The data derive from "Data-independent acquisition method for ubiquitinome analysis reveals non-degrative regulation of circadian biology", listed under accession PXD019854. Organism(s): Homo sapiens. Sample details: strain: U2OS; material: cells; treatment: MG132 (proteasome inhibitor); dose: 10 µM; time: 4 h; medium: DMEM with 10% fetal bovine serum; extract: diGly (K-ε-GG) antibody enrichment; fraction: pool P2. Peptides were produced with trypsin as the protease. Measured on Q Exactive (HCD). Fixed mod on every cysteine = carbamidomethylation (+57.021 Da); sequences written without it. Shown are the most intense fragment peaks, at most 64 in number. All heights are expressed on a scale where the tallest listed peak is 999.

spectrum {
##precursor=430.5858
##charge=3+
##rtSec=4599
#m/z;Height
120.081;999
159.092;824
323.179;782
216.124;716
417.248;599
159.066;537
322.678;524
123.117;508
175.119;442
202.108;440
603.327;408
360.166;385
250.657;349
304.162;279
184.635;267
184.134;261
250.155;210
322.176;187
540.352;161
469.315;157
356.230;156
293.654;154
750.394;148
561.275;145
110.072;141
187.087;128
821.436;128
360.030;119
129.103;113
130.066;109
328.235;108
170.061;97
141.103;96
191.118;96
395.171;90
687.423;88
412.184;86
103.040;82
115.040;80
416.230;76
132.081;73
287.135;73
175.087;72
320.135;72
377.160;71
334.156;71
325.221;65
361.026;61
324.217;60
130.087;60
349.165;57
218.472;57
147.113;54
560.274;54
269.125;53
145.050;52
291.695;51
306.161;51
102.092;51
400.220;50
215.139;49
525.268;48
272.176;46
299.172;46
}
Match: K[GG]LIAFWLER
Confidence in the match: near certain, 99%
Close rivals: none in contention
Molecular formula: C62H96N16O14
Intensity explained: 38%
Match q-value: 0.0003
Species: Homo sapiens
Fragment matches: 120.081: Imm-F, 159.092: Imm-W, 175.119: y1, 287.135: y2-NH3, 293.654: y4-NH3^2, 304.162: y2, 328.235: a2, 356.230: b2, 400.220: y3-NH3, 417.248: y3, 469.315: b3, 540.352: b4, 603.327: y4, 687.423: b5, 750.394: y5, 821.436: y6